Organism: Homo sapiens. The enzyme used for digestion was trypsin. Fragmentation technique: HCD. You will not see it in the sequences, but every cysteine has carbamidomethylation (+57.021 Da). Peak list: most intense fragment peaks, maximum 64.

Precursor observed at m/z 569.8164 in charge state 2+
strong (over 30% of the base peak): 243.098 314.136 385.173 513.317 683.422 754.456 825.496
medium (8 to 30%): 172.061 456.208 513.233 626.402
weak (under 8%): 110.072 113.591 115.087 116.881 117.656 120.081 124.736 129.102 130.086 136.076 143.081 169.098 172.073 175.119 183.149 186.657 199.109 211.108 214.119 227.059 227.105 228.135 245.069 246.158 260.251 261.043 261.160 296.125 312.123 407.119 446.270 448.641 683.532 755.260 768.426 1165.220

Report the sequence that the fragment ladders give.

The precursor sits at m/z 569.8164 with charge 2+, so the neutral mass is 1137.618 Da.

The y series goes from the C-terminus, and its starting value is water plus a proton (19.018):
y1 175.119: +156.101 = R
y2 246.158: +71.039 = A
y 513.317: +267.159 = an unassigned stretch
y 626.402: +113.085 = L/I
y 683.422: +57.020 = G
y 754.456: +71.034 = A
y 825.496: +71.040 = A
Intact peptide (MH+) less the final y ion: 313.13 = an unassigned stretch

b ladder, read from the N-terminal end, beginning with a proton (1.007):
b 172.061: +171.054 = perhaps G + N (order unknown)
b 243.098: +71.037 = A
b 314.136: +71.038 = A
b 385.173: +71.037 = A
b 456.208: +71.035 = A
b 513.233: +57.025 = G

Sequence with mass gaps: [171.054 Da]AAAAGL[267.159 Da]AR. I and L are not distinguished.

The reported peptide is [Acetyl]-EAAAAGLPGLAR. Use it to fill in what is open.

171.054: [Acetyl]-E, 171.053 by calculation
267.159: PGL, 267.158 by calculation
Its calculated mass is 1137.614 Da, and the precursor gives 1137.618.

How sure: 99%
Fragment matches: 175.119 y1; 246.158 y2; 513.317 y5; 626.402 y6; 683.422 y7; 754.456 y8; 825.496 y9; 172.061 b1; 243.098 b2; 314.136 b3; 385.173 b4; 456.208 b5; 513.233 b6; 296.125 b3-H2O; 115.087 int. AA-CO; 143.081 int. AA; 214.119 int. AAA